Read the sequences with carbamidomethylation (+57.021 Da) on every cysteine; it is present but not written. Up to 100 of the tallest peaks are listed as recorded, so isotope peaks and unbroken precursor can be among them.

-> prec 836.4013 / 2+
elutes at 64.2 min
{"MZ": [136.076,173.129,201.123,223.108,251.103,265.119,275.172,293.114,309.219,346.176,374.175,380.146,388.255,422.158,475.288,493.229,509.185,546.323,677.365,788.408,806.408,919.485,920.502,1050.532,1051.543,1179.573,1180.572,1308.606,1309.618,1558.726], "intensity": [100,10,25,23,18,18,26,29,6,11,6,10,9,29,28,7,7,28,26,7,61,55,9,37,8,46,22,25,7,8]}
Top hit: ISYEEMLEMASLGAK
Confidence: 0.99
Close rivals: none close
Modified residues: none
Error: -0.9 ppm
Bonds covered: 12 of 14
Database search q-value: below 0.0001
Organism: Caulobacter vibrioides
Observed mass: 1670.788 Da
Order taken from the database: G13-K15
Peak annotations: 275.172 -> y3 | 388.255 -> y4 | 475.288 -> y5 | 546.323 -> y6 | 677.365 -> y7 | 806.408 -> y8 | 919.485 -> y9 | 1050.532 -> y10 | 1179.573 -> y11 | 1308.606 -> y12 | 1558.726 -> y14 | 201.123 -> b2 | 493.229 -> b4 | 346.176 -> b3-H2O | 173.129 -> a2 | 223.108 -> internal SY-CO | 251.103 -> internal SY | 265.119 -> internal YE-CO | 293.114 -> internal YE | 374.175 -> internal EML | 380.146 -> internal SYE | 422.158 -> internal YEE | 509.185 -> internal SYEE | 136.076 -> imm Y | 1051.543 -> y10 isotope | 1180.572 -> y11 isotope | 1309.618 -> y12 isotope

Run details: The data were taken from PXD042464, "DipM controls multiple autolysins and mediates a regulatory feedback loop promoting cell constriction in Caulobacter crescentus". This sample is of Caulobacter vibrioides origin. Experimental condition: strain: NA1000 derivative; material: cells; extract: anti-FLAG co-immunoprecipitation after formaldehyde crosslinking. Peptides were generated by digestion with trypsin. Fragmentation was carried out by HCD, with Q Exactive Plus as the instrument.